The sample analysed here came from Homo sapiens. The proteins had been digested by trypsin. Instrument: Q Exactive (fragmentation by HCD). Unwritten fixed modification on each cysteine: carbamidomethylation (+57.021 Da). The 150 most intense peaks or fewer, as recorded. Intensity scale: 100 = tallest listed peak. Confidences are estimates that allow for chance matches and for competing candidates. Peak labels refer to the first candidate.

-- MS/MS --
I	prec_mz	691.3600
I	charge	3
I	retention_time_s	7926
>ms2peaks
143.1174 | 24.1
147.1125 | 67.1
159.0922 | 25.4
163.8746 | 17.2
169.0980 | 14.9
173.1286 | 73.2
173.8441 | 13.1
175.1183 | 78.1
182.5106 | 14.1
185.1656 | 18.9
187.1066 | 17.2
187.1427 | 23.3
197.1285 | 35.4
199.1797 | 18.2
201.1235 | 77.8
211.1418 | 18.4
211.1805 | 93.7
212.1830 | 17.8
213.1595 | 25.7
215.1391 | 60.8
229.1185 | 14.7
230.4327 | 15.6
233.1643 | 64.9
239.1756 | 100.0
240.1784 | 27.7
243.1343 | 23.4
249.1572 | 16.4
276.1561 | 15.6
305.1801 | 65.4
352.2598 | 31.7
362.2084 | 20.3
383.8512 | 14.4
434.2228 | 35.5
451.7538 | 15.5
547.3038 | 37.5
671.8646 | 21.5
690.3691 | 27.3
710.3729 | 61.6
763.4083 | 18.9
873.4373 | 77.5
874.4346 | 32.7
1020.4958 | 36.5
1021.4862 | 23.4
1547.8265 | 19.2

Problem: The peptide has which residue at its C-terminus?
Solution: K, that is, lysine.

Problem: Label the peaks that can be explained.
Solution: 147.1125 y1 +K, 305.1801 y3 +GT, 434.2228 y4 +E, 547.3038 y5 +L, 710.3729 y6 +Y, 873.4373 y7 +Y, 1020.4958 y8 +F, 201.1235 b2 +LS, 173.1286 a2, 362.2084 int. TLF, 874.4346 y7 iso1

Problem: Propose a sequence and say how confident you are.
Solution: LSTETLFFIFYYLEGTK (99%)

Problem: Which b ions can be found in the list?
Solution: b2.

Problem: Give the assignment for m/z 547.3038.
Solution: That's y5 at m/z 547.3038, in other words the last 5 residues (LEGTK), charge 1+.

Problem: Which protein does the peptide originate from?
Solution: CCR4-NOT transcription complex subunit 3 (CNOT3, O75175), residues 666 to 682.